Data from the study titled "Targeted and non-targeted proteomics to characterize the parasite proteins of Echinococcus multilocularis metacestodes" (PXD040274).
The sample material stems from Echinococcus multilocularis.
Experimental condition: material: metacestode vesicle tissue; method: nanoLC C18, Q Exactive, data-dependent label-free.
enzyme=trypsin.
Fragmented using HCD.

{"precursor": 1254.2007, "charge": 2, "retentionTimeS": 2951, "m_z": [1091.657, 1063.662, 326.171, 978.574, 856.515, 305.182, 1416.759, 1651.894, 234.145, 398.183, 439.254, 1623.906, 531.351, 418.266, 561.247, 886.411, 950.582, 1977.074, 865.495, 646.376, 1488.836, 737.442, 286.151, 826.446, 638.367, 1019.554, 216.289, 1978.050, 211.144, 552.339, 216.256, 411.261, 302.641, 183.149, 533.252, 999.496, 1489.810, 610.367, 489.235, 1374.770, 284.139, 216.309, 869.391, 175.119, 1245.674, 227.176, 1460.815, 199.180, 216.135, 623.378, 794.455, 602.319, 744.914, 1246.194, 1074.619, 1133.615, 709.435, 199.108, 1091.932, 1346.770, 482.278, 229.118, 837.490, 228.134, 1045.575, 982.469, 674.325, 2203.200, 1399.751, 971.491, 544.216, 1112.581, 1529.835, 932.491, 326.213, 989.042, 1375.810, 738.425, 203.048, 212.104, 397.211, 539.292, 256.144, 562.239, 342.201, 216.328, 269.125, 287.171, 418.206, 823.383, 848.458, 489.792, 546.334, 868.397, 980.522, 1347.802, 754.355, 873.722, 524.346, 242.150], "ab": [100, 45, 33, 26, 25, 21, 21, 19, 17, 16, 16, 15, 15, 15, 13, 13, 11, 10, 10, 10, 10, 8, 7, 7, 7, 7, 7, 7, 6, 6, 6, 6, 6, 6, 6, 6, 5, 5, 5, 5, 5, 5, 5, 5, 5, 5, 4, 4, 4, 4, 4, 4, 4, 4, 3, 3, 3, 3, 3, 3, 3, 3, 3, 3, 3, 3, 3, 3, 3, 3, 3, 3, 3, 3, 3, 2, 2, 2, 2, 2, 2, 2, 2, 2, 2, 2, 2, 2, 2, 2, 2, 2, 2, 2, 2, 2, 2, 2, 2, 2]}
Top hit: REPVGVVGAIIPWNYPLDLIASK - confident
Mods: none
Molecular formula: C118H187N29O31
Calculated mass: 2506.3948 Da
Bonds covered: 17 of 22
From protein: Aldehyde dehydrogenase mitochondrial (EmuJ_000389100, A0A068Y3K4)
Observed mass: 2506.387 Da
Peak labels: 183.149 = int IP-CO | 199.180 = int II-CO | 211.144 = int IP | 216.135 = y2-H2O | 227.176 = int II | 228.134 = int VGA | 229.118 = int LD | 234.145 = y2 | 242.150 = int GAI | 256.144 = int PW-CO | 269.125 = b2-NH3 | 284.139 = int PW | 286.151 = b2 | 287.171 = y3-H2O | 305.182 = y3 | 326.171 = int EPV | 342.201 = int LDL | 398.183 = int PWN | 418.266 = y4 | 439.254 = int PLDL | 482.278 = b4 | 489.235 = int YPLD | 531.351 = y5 | 539.292 = b5 | 546.334 = b11++ | 552.339 = int PLDLI | 561.247 = int PWNY | 610.367 = a6 | 623.378 = int PLDLIA | 638.367 = b6 | 646.376 = y6 | 709.435 = a7 | 737.442 = b7 | 744.914 = b14++ | 794.455 = b8 | 826.446 = b15++ | 837.490 = a9 | 848.458 = b9-NH3 | 856.515 = y8 | 865.495 = b9 | 950.582 = a10 | 978.574 = b10 | 980.522 = b18-NH3++ | 989.042 = b18++ | 1045.575 = b19++ | 1063.662 = a11 | 1074.619 = b11-NH3 | 1091.657 = b11 | 1133.615 = y10 | 1245.674 = parent-NH3++ | 1374.770 = b13 | 1399.751 = y12-NH3 | 1416.759 = y12 | 1488.836 = b14 | 1529.835 = y13 | 1623.906 = a15 | 1651.894 = b15 | 1977.074 = b18 | 2203.200 = b20